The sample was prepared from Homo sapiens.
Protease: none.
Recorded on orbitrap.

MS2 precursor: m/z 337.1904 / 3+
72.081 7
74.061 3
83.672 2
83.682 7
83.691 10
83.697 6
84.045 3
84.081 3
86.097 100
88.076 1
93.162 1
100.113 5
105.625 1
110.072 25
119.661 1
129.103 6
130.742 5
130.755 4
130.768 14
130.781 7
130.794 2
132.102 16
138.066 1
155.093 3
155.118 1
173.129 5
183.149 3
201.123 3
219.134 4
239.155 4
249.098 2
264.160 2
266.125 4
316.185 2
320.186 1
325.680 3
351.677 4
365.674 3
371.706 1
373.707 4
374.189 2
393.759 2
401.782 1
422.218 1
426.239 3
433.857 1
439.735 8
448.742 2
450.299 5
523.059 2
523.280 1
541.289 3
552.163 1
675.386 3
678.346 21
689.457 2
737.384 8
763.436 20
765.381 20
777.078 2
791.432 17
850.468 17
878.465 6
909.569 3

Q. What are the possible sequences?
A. HQKFHISL - 0.99

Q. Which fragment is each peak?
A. 132.102 (y1); 219.134 (y2); 266.125 (b2); 541.289 (b4); 678.346 (b5); 791.432 (b6); 878.465 (b7); 439.735 (b7²⁺); 201.123 (y2-H2O); 249.098 (b2-NH3); 523.280 (b4-H2O); 763.436 (a6); 850.468 (a7); 84.045 (imm(Q-NH3)); 84.081 (imm(K-NH3)); 86.097 (imm(L/I)); 110.072 (imm(H))

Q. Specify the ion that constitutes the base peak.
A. m/z 86.097 = imm(L/I); the immonium ion of leucine or isoleucine.

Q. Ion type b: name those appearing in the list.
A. b2, b4, b5, b6 and b7.

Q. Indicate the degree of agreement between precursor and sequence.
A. Taking 337.1908 as the calculated m/z, the error equals -1.1 ppm.